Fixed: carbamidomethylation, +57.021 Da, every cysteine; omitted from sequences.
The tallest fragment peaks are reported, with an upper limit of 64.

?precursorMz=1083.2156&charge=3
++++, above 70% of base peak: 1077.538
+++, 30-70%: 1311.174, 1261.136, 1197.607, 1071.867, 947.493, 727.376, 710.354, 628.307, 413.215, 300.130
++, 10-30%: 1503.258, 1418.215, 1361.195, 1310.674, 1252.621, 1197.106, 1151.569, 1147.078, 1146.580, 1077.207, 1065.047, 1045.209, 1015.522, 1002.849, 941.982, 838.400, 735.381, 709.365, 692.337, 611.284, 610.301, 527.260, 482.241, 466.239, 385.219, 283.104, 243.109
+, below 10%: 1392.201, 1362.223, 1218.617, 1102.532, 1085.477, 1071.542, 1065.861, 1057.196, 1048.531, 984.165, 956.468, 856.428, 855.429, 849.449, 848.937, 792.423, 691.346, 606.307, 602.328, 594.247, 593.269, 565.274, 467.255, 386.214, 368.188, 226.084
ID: NQGLNTVQTYVFWNIHEQKPGVLDFSGR
Probability: 0.99
PTMs: none
Formula: C147H219N41O43
Monoisotopic mass: 3246.6210 Da
Intensity explained: 77%
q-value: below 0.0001
Ions assigned:
466.239,y4
947.493,y9
602.328,y11²⁺ +QK
735.381,y13²⁺ +HE
848.937,y15²⁺ +NI
941.982,y16²⁺ +W
1015.522,y17²⁺ +F
1065.047,y18²⁺ +V
1146.580,y19²⁺ +Y
1197.106,y20²⁺ +T
1261.136,y21²⁺ +Q
1310.674,y22²⁺ +V
1361.195,y23²⁺ +T
1418.215,y24²⁺ +N
1503.258,y26²⁺ +GL
243.109,b2 +NQ
300.130,b3 +G
413.215,b4 +L
527.260,b5 +N
628.307,b6 +T
727.376,b7 +V
855.429,b8 +Q
956.468,b9 +T
1218.617,b11 +YV
1252.621,y21-NH3²⁺
226.084,b2-NH3
283.104,b3-NH3
610.301,b6-H2O
611.284,b6-NH3
709.365,b7-H2O
710.354,b7-NH3
838.400,b8-NH3
1102.532,b10-NH3
385.219,a4
1077.207,precursor-H2O³⁺
1077.538,precursor-NH3³⁺
1147.078,y19²⁺ isotope
1197.607,y20²⁺ isotope
1311.174,y22²⁺ isotope

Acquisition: Taxon: Adineta vaga. Conditions of this sample: material: whole animal soluble protein extract. Peptides were generated by digestion with trypsin. Instrument of acquisition: timsTOF Pro.